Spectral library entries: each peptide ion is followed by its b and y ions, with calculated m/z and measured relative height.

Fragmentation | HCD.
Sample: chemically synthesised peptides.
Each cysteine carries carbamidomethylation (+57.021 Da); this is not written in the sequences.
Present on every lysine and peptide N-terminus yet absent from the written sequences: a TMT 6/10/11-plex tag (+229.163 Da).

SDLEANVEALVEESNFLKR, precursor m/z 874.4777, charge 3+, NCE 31
175.1190 58 y1
317.2022 17 b1
396.7683 8 y4^2
432.2292 100 b2
497.3058 67 y6^2
545.3132 25 b3
561.8271 58 y7^2
626.3484 17 y8^2
674.3558 58 b4
675.8826 17 y9^2
732.4246 17 y10^2
745.3929 33 b5
767.9432 50 y11^2
832.4645 25 y12^2
859.4359 75 b6
881.9987 17 y13^2
906.5723 8 y5
939.0201 17 y14^2
958.5043 33 b7
974.5387 50 y15^2
993.6043 25 y6
1039.0599 25 y16^2
1087.5469 42 b8
1095.6021 83 y17^2
1122.6469 25 y7
1158.5840 50 b9
1224.1571 58 b18^2
1251.6895 50 y8
1271.6681 25 b10
1350.7579 33 y9
1370.7365 8 b11
1463.8419 17 y10
1499.7791 8 b12
1628.8217 8 b13

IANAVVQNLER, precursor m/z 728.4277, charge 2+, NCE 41
175.1190 97 y1
304.1616 9 y2
343.2543 53 b1
414.2914 26 b2
417.2456 11 y3
528.3343 59 b3
531.2885 13 y4
599.3714 100 b4
659.3471 8 y5
698.4398 89 b5
758.4155 14 y6
797.5082 38 b6
857.4839 10 y7
925.5668 14 b7
928.5211 15 y8
1039.6097 10 b8
1042.5640 20 y9
1113.6011 43 y10